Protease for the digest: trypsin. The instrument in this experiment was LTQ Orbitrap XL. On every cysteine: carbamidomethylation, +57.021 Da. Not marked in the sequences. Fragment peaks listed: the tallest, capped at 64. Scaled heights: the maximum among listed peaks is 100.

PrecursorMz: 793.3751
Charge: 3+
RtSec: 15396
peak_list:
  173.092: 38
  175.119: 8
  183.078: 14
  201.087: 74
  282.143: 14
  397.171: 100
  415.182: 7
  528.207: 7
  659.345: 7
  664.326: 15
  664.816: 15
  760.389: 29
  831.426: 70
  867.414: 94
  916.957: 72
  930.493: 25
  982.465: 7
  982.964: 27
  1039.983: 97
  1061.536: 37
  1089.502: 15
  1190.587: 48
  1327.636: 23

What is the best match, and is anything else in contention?
* EAVDMVSTAFHEMVATANEVAR: firm, 99%

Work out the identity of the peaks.
- 173.09: a2
- 175.12: y1
- 183.08: b2-H2O
- 201.09: b2
- 282.14: b3-H2O
- 397.17: b4-H2O
- 415.18: b4
- 528.21: b5-H2O
- 659.35: y6
- 664.33: y12(2+)
- 760.39: y7
- 831.43: y8
- 867.41: y16(2+)
- 916.96: y17(2+)
- 930.49: y9
- 982.47: y18(2+)
- 1039.98: y19(2+)
- 1061.54: y10
- 1089.50: y20(2+)
- 1190.59: y11
- 1327.64: y12

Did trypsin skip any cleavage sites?
Missed sites: 0.